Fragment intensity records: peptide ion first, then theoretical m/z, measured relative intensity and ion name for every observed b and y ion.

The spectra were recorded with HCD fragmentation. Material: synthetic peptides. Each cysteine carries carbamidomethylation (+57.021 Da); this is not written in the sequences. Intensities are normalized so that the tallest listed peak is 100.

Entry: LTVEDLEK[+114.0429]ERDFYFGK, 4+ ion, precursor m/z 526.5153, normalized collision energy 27
147.113: 4 (y1), 204.134: 8 (y2), 215.139: 35 (b2), 351.203: 10 (y3), 435.219: 3 (y9(3+)), 443.250: 3 (b4), 466.735: 4 (y7(2+)), 478.233: 2 (y10(3+)),
514.266: 4 (y4), 515.928: 17 (y11(3+)), 531.256: 16 (y8(2+)), 554.270: 3 (y12(3+)), 558.277: 15 (b5), 597.285: 7 (y13(3+)), 630.307: 50 (y14(3+)), 652.325: 43 (y9(2+)),
661.334: 5 (y5), 663.990: 26 (y15(3+)), 671.361: 2 (b6), 716.846: 44 (y10(2+)), 773.388: 19 (y11(2+)), 776.361: 1 (y6), 830.902: 69 (y12(2+)), 895.423: 100 (y13(2+)),
944.957: 3 (y14(2+))

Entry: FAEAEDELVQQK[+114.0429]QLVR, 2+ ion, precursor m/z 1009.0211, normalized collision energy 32
175.119: 20 (y1), 219.113: 31 (b2), 274.187: 11 (y2), 348.155: 28 (b3), 387.271: 12 (y3), 419.193: 13 (b4), 515.330: 21 (y4), 548.235: 5 (b5),
556.830: 1 (y8(2+)), 663.262: 9 (b6), 757.468: 29 (y5), 792.305: 10 (b7), 799.928: 1 (y12(2+)), 835.447: 1 (y13(2+)), 885.526: 38 (y6), 899.968: 2 (y14(2+)),
905.389: 7 (b8), 1004.457: 3 (b9), 1013.585: 100 (y7), 1112.653: 71 (y8), 1132.516: 1 (b10), 1225.738: 37 (y9), 1354.780: 24 (y10), 1469.807: 33 (y11),
1598.850: 20 (y12), 1669.887: 11 (y13), 1798.929: 3 (y14)

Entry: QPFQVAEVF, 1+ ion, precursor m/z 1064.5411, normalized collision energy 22
373.187: 9 (b3), 501.246: 10 (b4), 564.303: 3 (y5), 600.314: 27 (b5), 671.351: 20 (b6), 692.361: 6 (y6), 800.394: 45 (b7), 839.430: 4 (y7),
899.462: 100 (b8), 936.483: 2 (y8)

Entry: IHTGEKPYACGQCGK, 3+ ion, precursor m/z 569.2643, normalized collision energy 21
251.150: 44 (b2), 352.198: 6 (b3), 520.718: 6 (y9(2+)), 677.798: 14 (y12(2+)), 728.321: 100 (y13(2+))

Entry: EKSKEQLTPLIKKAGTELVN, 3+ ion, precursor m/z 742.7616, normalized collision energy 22
133.061: 100 (y1), 232.129: 67 (y2), 258.145: 11 (b2), 345.213: 6 (y3), 472.756: 50 (b8(2+)), 473.272: 17 (b4), 521.282: 6 (b9(2+)), 577.824: 28 (b10(2+)),
632.325: 6 (y6), 634.366: 28 (b11(2+)), 641.890: 56 (y12(2+)), 692.414: 17 (y13(2+)), 698.414: 22 (b12(2+)), 703.362: 11 (y7), 730.373: 6 (b6), 748.956: 6 (y14(2+)),
762.461: 11 (b13(2+)), 797.980: 11 (b14(2+)), 831.457: 17 (y8), 843.457: 6 (b7), 877.015: 6 (b16(2+)), 877.507: 33 (y16(2+)), 941.554: 28 (y17(2+)), 944.505: 50 (b8),
959.552: 17 (y9), 985.070: 72 (y18(2+)), 998.078: 72 (b18(2+)), 1047.612: 83 (b19(2+)), 1282.773: 11 (y12)

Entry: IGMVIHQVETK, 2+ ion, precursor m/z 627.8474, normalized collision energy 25
147.113: 20 (y1), 171.113: 5 (b2), 248.160: 62 (y2), 302.153: 38 (b3), 377.203: 6 (y3), 401.222: 51 (b4), 427.740: 5 (y7(2+)), 476.271: 12 (y4),
477.274: 25 (y8(2+)), 514.306: 13 (b5), 542.795: 57 (y9(2+)), 571.305: 99 (y10(2+)), 604.330: 33 (y5), 651.365: 22 (b6), 741.389: 100 (y6), 779.423: 14 (b7),
854.473: 83 (y7), 878.492: 16 (b8), 953.541: 33 (y8), 1007.534: 48 (b9), 1084.582: 5 (y9), 1108.582: 16 (b10), 1141.603: 11 (y10)

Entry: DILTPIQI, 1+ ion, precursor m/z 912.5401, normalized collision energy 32
132.102: 5 (y1), 229.118: 65 (b2), 260.160: 88 (y2), 342.202: 42 (b3), 373.245: 17 (y3), 443.250: 31 (b4), 470.297: 100 (y4), 540.303: 8 (b5),
571.345: 24 (y5)

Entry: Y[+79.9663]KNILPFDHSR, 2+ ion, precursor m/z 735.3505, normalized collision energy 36
175.119: 11 (y1), 262.151: 3 (y2), 372.132: 26 (b2), 399.210: 43 (y3), 486.175: 13 (b3), 514.237: 4 (y4), 599.259: 13 (b4), 613.836: 1 (y10(2+)),
661.305: 4 (y5), 712.343: 6 (b5), 758.358: 100 (y6), 871.442: 38 (y7), 984.526: 19 (y8), 1098.569: 24 (y9)